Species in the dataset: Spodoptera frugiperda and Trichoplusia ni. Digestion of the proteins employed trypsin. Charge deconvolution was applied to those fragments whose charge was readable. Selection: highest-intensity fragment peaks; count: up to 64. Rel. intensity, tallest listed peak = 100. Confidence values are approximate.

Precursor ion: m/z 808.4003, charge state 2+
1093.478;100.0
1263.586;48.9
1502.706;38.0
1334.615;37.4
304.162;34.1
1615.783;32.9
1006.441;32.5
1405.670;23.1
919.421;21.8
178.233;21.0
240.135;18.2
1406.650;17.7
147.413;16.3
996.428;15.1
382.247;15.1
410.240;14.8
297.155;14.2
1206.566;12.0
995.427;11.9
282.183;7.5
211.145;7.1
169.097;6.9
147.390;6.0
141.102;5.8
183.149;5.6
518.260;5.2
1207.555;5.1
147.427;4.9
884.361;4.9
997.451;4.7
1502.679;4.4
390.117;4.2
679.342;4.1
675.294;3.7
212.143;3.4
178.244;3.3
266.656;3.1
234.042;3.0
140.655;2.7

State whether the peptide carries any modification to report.
No modifications to list.

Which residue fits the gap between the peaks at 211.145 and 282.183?
That is a gap of 71.038, so it matches alanine (A) (residue mass 71.037).

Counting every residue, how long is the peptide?
It has 17 residues.

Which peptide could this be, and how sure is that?
IPAAGLSSGSAADVDER
Posterior probability: 99%

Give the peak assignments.
internal PA-CO (141.102); internal PA (169.097); a2 (183.149); b2 (211.145); internal PAA (240.135); b3 (282.183); internal PAAG (297.155); y2 (304.162); a5 (382.247); b5 (410.240); y4 (518.260); y9 (919.421); y10 (1006.441); y11 (1093.478); y12 (1206.566); y13 (1263.586); y14 (1334.615); y15 (1405.670); y16 (1502.706)